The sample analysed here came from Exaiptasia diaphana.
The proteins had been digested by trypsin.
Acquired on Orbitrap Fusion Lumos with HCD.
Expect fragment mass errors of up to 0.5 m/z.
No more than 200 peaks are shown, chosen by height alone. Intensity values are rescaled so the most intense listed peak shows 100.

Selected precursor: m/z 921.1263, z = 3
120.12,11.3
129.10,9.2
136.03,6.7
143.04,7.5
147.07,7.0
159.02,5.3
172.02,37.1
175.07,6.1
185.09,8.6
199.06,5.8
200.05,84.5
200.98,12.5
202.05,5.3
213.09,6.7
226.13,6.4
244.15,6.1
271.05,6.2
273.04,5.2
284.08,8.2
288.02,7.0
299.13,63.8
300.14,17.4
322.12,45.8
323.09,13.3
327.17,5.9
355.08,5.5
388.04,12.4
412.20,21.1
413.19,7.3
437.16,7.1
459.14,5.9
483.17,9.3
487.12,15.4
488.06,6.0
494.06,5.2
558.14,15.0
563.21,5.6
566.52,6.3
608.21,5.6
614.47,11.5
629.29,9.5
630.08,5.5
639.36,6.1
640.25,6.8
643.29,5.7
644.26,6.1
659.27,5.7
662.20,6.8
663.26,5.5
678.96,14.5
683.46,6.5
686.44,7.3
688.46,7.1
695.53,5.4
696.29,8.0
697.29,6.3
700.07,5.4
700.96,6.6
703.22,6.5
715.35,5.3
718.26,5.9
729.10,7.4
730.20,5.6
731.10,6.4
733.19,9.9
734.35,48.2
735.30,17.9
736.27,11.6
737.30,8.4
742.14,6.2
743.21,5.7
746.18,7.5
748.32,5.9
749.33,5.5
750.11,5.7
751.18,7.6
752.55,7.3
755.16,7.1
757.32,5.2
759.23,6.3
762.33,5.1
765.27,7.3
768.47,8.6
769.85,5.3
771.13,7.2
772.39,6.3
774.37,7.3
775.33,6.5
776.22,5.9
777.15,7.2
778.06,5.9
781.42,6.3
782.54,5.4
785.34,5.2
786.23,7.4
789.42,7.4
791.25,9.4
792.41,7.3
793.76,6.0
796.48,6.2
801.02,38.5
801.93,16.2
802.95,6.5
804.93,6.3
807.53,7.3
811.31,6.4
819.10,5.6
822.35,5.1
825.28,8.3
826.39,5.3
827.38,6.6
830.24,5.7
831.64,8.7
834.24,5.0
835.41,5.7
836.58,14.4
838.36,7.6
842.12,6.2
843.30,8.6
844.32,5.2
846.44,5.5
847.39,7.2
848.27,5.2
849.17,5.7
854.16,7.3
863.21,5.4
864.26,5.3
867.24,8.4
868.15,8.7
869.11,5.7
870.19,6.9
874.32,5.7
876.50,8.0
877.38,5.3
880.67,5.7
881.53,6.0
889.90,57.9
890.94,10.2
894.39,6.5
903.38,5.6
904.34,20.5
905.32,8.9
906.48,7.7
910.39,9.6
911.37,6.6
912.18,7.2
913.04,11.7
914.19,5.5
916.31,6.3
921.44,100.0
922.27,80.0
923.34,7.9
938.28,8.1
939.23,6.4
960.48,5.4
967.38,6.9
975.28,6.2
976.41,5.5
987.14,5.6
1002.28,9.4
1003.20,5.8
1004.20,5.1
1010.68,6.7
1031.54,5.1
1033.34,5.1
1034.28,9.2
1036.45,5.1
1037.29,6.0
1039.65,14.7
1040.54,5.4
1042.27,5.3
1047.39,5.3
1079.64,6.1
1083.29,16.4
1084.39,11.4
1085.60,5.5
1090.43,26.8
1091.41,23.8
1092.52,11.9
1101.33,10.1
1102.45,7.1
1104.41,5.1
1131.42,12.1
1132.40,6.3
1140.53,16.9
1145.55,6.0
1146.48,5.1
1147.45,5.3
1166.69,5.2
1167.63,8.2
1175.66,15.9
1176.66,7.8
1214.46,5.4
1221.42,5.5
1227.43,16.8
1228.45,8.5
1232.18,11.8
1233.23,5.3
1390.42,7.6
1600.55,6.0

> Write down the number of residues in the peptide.
Peptide length = 26 residues.

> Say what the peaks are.
  175.07 y1
  322.12 y2
  437.16 y3
  734.35 y6
  847.39 y7
  904.34 y8
  1227.43 y11
  614.47 y11++
  752.55 y13++
  801.02 y14++
  910.39 y16++
  967.38 y17++
  1039.65 y19++
  1083.29 y20++
  1175.66 y22++
  1232.18 y23++
  129.10 b1
  200.05 b2
  299.13 b3
  412.20 b4
  483.17 b5
  686.44 b14++
  811.31 b9-NH3
  172.02 a2
  836.58 y15++ or b16++
  1090.43 b11 or y10
  120.12 immonium F
  136.03 immonium Y
  413.19 b4 iso1
  735.30 y6 iso1
  905.32 y8 iso1
  1228.45 y11 iso1

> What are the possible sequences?
(+57.02)-AAVLANSGSDFAPIYHGEGIPSIDFR
Confidence: high, 90%
Also possible: none close

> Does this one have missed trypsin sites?
Zero missed sites.

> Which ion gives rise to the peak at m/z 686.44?
For m/z 686.44, the assignment is b14++: the first 14 residues (AAVLANSGSDFAPI), charge 2+.

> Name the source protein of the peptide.
Aminopeptidase NAALADL1 (A0A913YRL4), residues 421 to 446.